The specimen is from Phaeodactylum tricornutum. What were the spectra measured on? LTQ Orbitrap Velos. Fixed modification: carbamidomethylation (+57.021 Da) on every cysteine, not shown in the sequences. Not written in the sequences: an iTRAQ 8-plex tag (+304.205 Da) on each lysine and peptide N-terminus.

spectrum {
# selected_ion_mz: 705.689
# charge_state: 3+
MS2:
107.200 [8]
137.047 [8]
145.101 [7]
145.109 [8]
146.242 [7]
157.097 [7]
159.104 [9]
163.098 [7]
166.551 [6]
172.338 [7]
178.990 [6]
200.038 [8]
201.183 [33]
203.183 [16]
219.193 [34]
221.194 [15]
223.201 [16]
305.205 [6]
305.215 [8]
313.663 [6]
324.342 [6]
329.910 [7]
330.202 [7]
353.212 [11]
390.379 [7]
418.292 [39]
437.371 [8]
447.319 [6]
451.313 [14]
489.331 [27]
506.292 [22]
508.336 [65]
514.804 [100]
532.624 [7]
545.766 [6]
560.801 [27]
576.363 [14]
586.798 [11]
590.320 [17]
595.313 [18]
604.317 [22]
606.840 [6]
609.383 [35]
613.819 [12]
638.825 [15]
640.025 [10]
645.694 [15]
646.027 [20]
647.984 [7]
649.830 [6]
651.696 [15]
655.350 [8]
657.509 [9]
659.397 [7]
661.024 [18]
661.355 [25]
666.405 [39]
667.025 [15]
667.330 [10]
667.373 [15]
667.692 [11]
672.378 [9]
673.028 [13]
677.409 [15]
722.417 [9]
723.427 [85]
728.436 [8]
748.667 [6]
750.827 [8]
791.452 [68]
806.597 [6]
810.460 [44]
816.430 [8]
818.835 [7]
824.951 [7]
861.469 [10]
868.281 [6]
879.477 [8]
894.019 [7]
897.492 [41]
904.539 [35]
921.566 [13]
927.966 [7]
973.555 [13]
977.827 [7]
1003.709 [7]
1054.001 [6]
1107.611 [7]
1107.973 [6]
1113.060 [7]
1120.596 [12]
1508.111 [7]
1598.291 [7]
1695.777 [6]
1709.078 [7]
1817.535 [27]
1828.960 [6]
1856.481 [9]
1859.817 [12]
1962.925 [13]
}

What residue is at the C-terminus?
Lysine [K].

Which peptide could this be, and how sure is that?
  LASTNLS[Phospho]M[Oxidation]SSGGTGK (confidence 98%)

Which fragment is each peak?
451.313 y1; 508.336 y2; 609.383 y3; 666.405 y4; 723.427 y5; 810.460 y6; 897.492 y7; 418.292 b1; 489.331 b2; 576.363 b3; 677.409 b4; 791.452 b5; 904.539 b6; 353.212 y5-H2O^2; 879.477 y7-H2O; 613.819 y10-H3PO4^2; 659.397 b4-H2O; 973.555 b7-H3PO4; 1120.596 b8-H3PO4; 673.028 p-H3PO4^3; 305.215 cleaved tag

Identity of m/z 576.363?
m/z 576.363 corresponds to b3, i.e. the first 3 residues (LAS), charge 1+.